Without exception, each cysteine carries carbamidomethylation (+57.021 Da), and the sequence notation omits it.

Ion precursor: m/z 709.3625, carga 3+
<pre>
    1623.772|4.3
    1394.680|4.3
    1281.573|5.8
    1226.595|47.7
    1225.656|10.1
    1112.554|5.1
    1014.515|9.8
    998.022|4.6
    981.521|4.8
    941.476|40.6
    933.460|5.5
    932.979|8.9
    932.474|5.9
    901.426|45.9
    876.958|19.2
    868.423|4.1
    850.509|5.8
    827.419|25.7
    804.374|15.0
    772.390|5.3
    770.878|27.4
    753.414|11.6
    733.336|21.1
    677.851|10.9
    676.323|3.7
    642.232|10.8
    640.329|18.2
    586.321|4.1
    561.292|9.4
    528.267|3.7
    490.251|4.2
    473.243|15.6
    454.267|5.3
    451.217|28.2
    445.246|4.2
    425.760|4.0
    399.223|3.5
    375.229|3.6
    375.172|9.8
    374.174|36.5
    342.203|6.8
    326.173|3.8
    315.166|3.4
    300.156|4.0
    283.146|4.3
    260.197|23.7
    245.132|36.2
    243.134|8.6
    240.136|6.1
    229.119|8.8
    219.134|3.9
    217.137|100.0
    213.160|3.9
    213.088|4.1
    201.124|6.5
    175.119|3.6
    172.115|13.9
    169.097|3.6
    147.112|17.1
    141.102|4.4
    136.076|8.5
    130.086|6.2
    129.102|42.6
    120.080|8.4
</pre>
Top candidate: MIEVLGEKPDLPAGDADDIK, probability 99%
Modifications: none | Theoretical neutral mass: 2125.0613 Da | Bond coverage: 17 of 19 | Order not shown by the fragments: G6-E7, P9-D10
Peak identities: 147.112 [y1], 260.197 [y2], 375.229 [y3], 490.251 [y4], 561.292 [y5], 676.323 [y6], 733.336 [y7], 804.374 [y8], 901.426 [y9], 451.217 [y9^2+], 1014.515 [y10], 1226.595 [y12], 677.851 [y13^2+], 770.878 [y15^2+], 827.419 [y16^2+], 876.958 [y17^2+], 941.476 [y18^2+], 998.022 [y19^2+], 245.132 [b2], 374.174 [b3], 473.243 [b4], 586.321 [b5], 772.390 [b7], 1112.554 [b10], 1225.656 [b11], 129.102 [y1-H2O], 130.086 [y1-NH3], 932.474 [y18-H2O^2+], 217.137 [a2], 445.246 [a4], 141.102 [PA-CO internal], 169.097 [PA internal], 201.124 [EV-CO internal], 213.088 [PD internal], 213.160 [VL internal], 229.119 [EV internal], 243.134 [IE internal], 300.156 [LGE internal], 315.166 [GEK internal], 326.173 [PDL internal], 342.203 [IEV internal], 399.223 [EVLG internal], 454.267 [KPDL internal], 932.979 [y18-H2O^2+ iso1]

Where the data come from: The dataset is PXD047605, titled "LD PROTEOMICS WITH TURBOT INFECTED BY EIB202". The specimen is from Scophthalmus maximus. Conditions of this sample: material: liver lipid droplets; time: 48 hours post-injection; treatment: PBS injection (control). The proteins underwent trypsin digestion. Instrument: Q Exactive HF; fragmentation: HCD.